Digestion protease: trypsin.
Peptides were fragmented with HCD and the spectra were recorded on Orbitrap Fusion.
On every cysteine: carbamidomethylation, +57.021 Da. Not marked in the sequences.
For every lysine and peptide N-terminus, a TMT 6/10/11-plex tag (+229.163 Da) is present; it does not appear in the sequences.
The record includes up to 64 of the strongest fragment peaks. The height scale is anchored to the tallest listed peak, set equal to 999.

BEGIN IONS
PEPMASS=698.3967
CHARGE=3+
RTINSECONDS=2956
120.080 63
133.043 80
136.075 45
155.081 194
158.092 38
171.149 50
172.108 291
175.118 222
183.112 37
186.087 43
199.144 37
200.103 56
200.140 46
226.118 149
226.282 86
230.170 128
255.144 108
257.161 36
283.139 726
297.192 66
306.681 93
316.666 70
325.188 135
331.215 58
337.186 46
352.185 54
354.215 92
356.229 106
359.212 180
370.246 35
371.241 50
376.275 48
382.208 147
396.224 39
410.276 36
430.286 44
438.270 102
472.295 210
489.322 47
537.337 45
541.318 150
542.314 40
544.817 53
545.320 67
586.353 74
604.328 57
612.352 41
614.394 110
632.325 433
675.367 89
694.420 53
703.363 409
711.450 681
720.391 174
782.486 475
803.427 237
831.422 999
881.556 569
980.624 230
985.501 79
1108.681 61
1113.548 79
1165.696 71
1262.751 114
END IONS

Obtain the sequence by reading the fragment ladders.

Given a precursor m/z of 698.3967 and a charge of 3+, the neutral mass equals 2092.168 Da.

Starting from water plus a proton (19.018), the y series reads from the C-terminus:
y1 175.118: +156.100 = R
y ion 614.394: +439.276 = a gap, not read here
y ion 711.450: +97.056 = P
y ion 782.486: +71.036 = A
y ion 881.556: +99.070 = V
y ion 980.624: +99.068 = V
y ion 1108.681: +128.057 = Q
y ion 1165.696: +57.015 = G
y ion 1262.751: +97.055 = P
Whole peptide (MH+) minus the last y ion: 830.42 = a gap, not read here

b-ion ladder, read starting at the N-terminus, from a single proton (1.007):
b1 359.212: +358.205 = E with the terminal +229.16
b2 472.295: +113.083 = L/I
b3 632.325: +160.030 = C(+57.02)
b4 703.363: +71.038 = A
b5 831.422: +128.059 = Q
b7 985.501: +154.079 = tentatively G + P, order unknown
b8 1113.548: +128.047 = Q

From these steps alone: ELCAQPGQVVAP[439.276]R. Mass does not tell L from I, so L stands for either.

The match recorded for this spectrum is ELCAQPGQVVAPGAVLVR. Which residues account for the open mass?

439.276 Da is GAVLV, whose residues add up to 439.279.
Whole peptide: calculated 2092.167 Da, measured 2092.168.

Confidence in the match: confident
Annotated peaks: 133.043 (imm. C(cam)) | 155.081 (int PG) | 158.092 (y1-NH3+) | 171.149 (int VV-CO) | 172.108 (int AQ-CO) | 175.118 (y1+) | 186.087 (int GQ) | 199.144 (int VV) | 200.103 (int AQ) | 226.118 (int QP) | 230.170 (cleaved tag) | 257.161 (y2-NH3+) | 283.139 (int QPG) | 325.188 (int VAPG) | 331.215 (a1+) | 356.229 (y7++) | 359.212 (b1+) | 370.246 (y3-NH3+) | 382.208 (int PGQV) | 438.270 (int PGAVL) | 472.295 (b2+) | 537.337 (int PGAVLV) | 604.328 (a3+) | 614.394 (y6+) | 632.325 (b3+) | 675.367 (a4+) | 694.420 (y7-NH3+) | 703.363 (b4+) | 711.450 (y7+) | 782.486 (y8+) | 803.427 (a5+) | 831.422 (b5+) | 881.556 (y9+) | 980.624 (y10+) | 985.501 (b7+) | 1108.681 (y11+) | 1113.548 (b8+) | 1165.696 (y12+) | 1262.751 (y13+)